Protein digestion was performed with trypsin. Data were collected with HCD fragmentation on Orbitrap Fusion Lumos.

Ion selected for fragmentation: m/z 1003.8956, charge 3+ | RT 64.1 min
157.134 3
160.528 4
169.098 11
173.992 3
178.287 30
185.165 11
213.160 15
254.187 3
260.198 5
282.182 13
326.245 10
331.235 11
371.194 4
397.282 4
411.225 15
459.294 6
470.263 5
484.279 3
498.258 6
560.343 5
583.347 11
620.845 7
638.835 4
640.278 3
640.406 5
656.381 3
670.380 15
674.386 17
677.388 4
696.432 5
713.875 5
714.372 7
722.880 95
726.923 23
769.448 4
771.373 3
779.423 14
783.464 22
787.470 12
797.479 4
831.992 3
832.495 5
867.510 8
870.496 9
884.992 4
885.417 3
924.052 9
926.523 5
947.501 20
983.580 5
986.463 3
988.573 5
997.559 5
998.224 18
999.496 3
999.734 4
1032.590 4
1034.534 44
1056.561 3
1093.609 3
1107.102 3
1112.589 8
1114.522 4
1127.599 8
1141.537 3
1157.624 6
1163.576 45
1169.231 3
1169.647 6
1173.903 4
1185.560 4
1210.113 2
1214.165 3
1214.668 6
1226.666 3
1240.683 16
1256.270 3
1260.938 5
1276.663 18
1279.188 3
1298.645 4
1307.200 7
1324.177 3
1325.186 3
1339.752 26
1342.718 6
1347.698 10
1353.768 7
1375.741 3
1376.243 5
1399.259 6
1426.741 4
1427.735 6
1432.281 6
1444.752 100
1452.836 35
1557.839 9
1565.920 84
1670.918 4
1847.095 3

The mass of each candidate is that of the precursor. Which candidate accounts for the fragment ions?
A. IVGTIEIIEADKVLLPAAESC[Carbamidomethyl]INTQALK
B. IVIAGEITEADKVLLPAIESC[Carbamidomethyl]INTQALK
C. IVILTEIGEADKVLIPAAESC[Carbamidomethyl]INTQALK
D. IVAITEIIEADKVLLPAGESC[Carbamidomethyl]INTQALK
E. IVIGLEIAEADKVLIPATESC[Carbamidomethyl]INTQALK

Answer B: IVIAGEITEADKVLLPAIESC[Carbamidomethyl]INTQALK. A count of matched b and y ions gives 16 for A, 47 for B, 18 for C, 18 for D and 18 for E.

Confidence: 99%
Peak annotations:
m/z 260.198: y2
m/z 331.235: y3
m/z 459.294: y4
m/z 560.343: y5
m/z 674.386: y6
m/z 787.470: y7
m/z 947.501: y8
m/z 1034.534: y9
m/z 1163.576: y10
m/z 1276.663: y11
m/z 638.835: y11(2+)
m/z 1347.698: y12
m/z 1444.752: y13
m/z 722.880: y13(2+)
m/z 1557.839: y14
m/z 779.423: y14(2+)
m/z 1670.918: y15
m/z 1107.102: y20(2+)
m/z 1157.624: y21(2+)
m/z 1214.165: y22(2+)
m/z 1307.200: y24(2+)
m/z 1342.718: y25(2+)
m/z 1399.259: y26(2+)
m/z 213.160: b2
m/z 326.245: b3
m/z 397.282: b4
m/z 583.347: b6
m/z 696.432: b7
m/z 797.479: b8
m/z 926.523: b9
m/z 997.559: b10
m/z 1112.589: b11
m/z 1240.683: b12
m/z 620.845: b12(2+)
m/z 1339.752: b13
m/z 670.380: b13(2+)
m/z 1452.836: b14
m/z 726.923: b14(2+)
m/z 1565.920: b15
m/z 783.464: b15(2+)
m/z 831.992: b16(2+)
m/z 867.510: b17(2+)
m/z 1847.095: b18
m/z 924.052: b18(2+)
m/z 988.573: b19(2+)
m/z 1375.741: b26(2+)
m/z 1432.281: b27(2+)
m/z 656.381: y6-H2O
m/z 1426.741: y13-H2O
m/z 1427.735: y13-NH3
m/z 713.875: y13-H2O(2+)
m/z 714.372: y13-NH3(2+)
m/z 185.165: a2
m/z 998.224: prec-NH3(3+)
m/z 169.098: internal PA
m/z 282.182: internal LPA
m/z 371.194: internal IAGE
m/z 411.225: internal PAIE
m/z 498.258: internal PAIES
m/z 832.495: b16(2+) iso1
m/z 1214.668: y22(2+) iso1
m/z 1376.243: b26(2+) iso1